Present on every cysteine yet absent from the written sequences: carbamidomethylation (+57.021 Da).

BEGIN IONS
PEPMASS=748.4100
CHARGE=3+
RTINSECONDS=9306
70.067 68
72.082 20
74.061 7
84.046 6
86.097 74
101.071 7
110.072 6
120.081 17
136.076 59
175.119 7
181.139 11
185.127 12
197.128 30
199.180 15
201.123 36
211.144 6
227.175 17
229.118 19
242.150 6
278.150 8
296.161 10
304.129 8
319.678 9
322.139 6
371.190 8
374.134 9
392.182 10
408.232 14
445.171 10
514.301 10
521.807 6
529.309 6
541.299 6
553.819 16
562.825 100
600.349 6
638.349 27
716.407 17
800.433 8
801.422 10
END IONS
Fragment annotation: 175.119 y1 +R | 716.407 y7 | 514.301 y10²⁺ +PTL | 562.825 y11²⁺ +P | 227.175 b2 +LL | 553.819 y11-H2O²⁺ | 199.180 a2 | 201.123 int Q[+0.9840]V-CO | 229.118 int Q[+0.9840]V | 278.150 int PPT-H2O | 296.161 int PPT | 70.067 immonium P | 72.082 immonium V | 74.061 immonium T | 84.046 immonium E-H2O | 86.097 immonium L/I | 110.072 immonium H
Leading candidate: LLIQ[+0.9840]VGHEPMPPTLGTNVLGR, 0.80 or LLIQVGHEPMPPTLGTNVLGR with an M+1 precursor, 0.10
The extra dalton could be deamidation or an isotope peak.
Source protein: Mitochondrial carrier homolog 1 (MTCH1, Q9NZJ7)
Protein's organism: Homo sapiens
Observed mass: 2242.208 Da

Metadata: Sample: Homo sapiens. The sample: strain: U2OS; material: cells; method: SILAC labelling, Q Exactive. Digestion was done with trypsin. Fragmentation type: HCD.